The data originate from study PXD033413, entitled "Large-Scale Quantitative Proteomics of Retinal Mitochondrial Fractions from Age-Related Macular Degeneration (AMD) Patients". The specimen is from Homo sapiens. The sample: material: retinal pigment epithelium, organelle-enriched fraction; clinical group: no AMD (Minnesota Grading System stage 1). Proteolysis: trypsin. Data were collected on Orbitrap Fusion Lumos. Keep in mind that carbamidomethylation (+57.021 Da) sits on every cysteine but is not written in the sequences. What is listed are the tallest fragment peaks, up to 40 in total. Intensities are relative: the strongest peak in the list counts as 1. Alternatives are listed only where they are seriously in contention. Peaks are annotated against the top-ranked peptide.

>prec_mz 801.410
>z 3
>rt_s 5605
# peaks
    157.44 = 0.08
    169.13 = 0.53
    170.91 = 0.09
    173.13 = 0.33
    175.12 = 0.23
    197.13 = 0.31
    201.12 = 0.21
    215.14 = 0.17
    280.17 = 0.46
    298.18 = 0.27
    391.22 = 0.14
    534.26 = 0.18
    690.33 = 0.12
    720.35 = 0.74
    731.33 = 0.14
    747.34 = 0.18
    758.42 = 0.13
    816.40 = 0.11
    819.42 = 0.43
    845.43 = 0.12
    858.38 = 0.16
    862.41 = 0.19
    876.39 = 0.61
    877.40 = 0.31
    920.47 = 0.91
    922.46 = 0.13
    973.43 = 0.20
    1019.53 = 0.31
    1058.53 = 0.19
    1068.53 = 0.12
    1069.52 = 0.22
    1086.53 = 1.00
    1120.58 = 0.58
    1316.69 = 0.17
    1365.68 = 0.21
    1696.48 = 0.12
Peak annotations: 391.22 y3 | 720.35 y6 | 819.42 y7 | 920.47 y8 | 1019.53 y9 | 1120.58 y10 | 1316.69 y12 | 690.33 b5 | 747.34 b6 | 876.39 b7 | 973.43 b8 | 1086.53 b9 | 858.38 b7-H2O | 1365.68 b12-H2O | 215.14 a2 | 1058.53 a9 | 169.13 int. PV-CO | 173.13 int. VT-CO | 197.13 int. PV | 201.12 int. VT | 280.17 int. PVT-H2O | 298.18 int. PVT
Candidates, best first:
  EIYFHGEPIPVTVTVTNNTE[Methyl]K (strong, 85%)
  something unlisted (very weak, 15%)
Calculated monoisotopic mass: 2401.2165 Da | Intensity explained: 79% | Backbone bonds with an ion: 11 of 20 | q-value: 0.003 | From protein: S-arrestin (SAG, P10523) | Protein's organism: Homo sapiens | Residues whose order the peaks leave open: E1-H5, P10-V11, T16-N18, T19-K21